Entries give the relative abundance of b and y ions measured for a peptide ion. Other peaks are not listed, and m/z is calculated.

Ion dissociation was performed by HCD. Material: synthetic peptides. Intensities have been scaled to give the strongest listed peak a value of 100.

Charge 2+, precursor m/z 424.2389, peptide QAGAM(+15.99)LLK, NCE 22
147.113 80 y1
200.103 16 b2
260.197 40 y2
260.662 3 y4^2+
296.180 8 y5^2+
324.691 68 y6^2+
360.210 16 y7^2+
373.281 34 y3
520.316 53 y4
588.281 3 b6
591.353 13 y5
648.375 100 y6
701.365 3 b7
719.412 19 y7

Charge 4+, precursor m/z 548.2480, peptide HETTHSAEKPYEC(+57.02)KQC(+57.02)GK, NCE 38
147.113 31 y1
204.134 38 y2
267.109 96 b2
303.635 63 b5^2+
347.151 49 b6^2+
364.165 62 y3
368.156 19 b3
390.678 18 y6^2+
447.191 27 b8^2+
469.204 47 b4
492.223 47 y4
511.239 16 b9^2+
574.596 22 y14^3+
585.258 42 y9^2+
606.263 15 b5
620.318 38 y5
649.305 17 y10^2+
693.295 13 b6
749.345 13 y12^2+
780.349 59 y6
792.861 34 y13^2+
893.375 32 b8
909.392 32 y7
1072.455 19 y8
1169.508 100 y9

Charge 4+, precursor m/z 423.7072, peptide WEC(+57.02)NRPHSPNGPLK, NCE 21
147.113 14 y1
179.128 3 y3^2+
207.639 3 y4^2+
313.187 30 y6^2+
316.129 4 b2
356.487 10 b8^3+
356.703 13 y7^2+
357.250 6 y3
414.271 13 y4
426.853 7 b10^3+
445.860 9 b11^3+
459.567 30 y12^3+
490.711 16 b7^2+
502.581 100 y13^3+
515.905 4 b13^3+
528.314 10 y5
534.227 11 b8^2+
608.831 3 y11^2+
625.367 23 y6
668.286 26 b11^2+
712.399 3 y7

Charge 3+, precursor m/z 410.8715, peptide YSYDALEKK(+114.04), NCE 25
251.103 100 b2
261.156 14 y1
316.192 1 y4^2+
351.711 2 y5^2+
389.251 20 y2
409.224 4 y6^2+
490.756 11 y7^2+
518.293 38 y3
529.193 17 b4
534.272 8 y8^2+
600.230 13 b5
631.377 35 y4
702.414 48 y5
817.441 66 y6

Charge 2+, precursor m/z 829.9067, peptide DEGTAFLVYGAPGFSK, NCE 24
147.113 2 y1
234.145 9 y2
245.077 9 b2
302.098 7 b3
381.213 2 y3
403.146 12 b4
438.235 2 y4
474.183 13 b5
535.287 73 y5
606.325 15 y6
621.251 18 b6
663.346 56 y7
707.872 2 y14^2+
734.336 23 b7
826.409 100 y8
833.404 22 b8
925.478 69 y9
996.467 10 b9
1038.562 51 y10
1053.489 4 b10
1124.526 10 b11
1185.630 45 y11
1256.667 24 y12
1357.715 2 y13
1414.737 4 y14
1425.668 2 b14